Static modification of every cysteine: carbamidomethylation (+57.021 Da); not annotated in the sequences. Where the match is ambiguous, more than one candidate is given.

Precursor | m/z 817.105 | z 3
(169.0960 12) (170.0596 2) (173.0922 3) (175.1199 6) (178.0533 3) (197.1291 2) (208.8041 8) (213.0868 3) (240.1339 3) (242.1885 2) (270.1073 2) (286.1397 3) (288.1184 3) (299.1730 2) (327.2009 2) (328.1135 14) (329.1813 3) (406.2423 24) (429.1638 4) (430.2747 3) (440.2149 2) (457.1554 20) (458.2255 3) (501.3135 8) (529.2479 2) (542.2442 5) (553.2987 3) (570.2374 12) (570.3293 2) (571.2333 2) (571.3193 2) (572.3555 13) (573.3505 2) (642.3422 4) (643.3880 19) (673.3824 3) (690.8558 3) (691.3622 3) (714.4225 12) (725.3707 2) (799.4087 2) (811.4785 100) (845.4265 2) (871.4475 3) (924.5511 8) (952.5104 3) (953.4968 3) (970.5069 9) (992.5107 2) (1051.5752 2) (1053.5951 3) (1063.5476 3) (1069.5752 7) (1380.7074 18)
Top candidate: ASEIGLATQVVPDDELPAAAAALAR - 0.99
Modified residues: none
Calculated mass: 2448.2860 Da
Share of listed intensity explained: 87%
Bonds covered: 15 of 24
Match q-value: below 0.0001
From protein: Enoyl-CoA hydratase (RAM_35755, A0A9R0UC32)
Protein positions: 188-212
Annotated peaks:
int. PA: 169.0960
int. AT: 173.0922
y1+: 175.1199
int. VP: 197.1291
int. PD: 213.0868
int. PAA: 240.1339
b3-H2O+: 270.1073
b3+: 288.1184
int. QVV: 327.2009
int. PDD: 328.1135
int. TQV: 329.1813
y9++: 406.2423
y4+: 430.2747
b5-H2O+: 440.2149
int. PDDE: 457.1554
b5+: 458.2255
y5+: 501.3135
b6-H2O+: 553.2987
int. PDDEL: 570.2374
y6+: 572.3555
b7+: 642.3422
y7+: 643.3880
y14++: 690.8558
y14++ 13C: 691.3622
y8+: 714.4225
b8-H2O+: 725.3707
y9+: 811.4785
b9+: 871.4475
y10+: 924.5511
b10-H2O+: 952.5104
b10-NH3+: 953.4968
b10+: 970.5069
b11-H2O+: 1051.5752
y11+: 1053.5951
b11+: 1069.5752
y14+: 1380.7074

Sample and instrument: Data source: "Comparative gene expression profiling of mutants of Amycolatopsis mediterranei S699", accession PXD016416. The sample is from Amycolatopsis mediterranei S699. Experimental condition: material: cells. Protease used: trypsin. The experiment used Q Exactive as its mass spectrometer.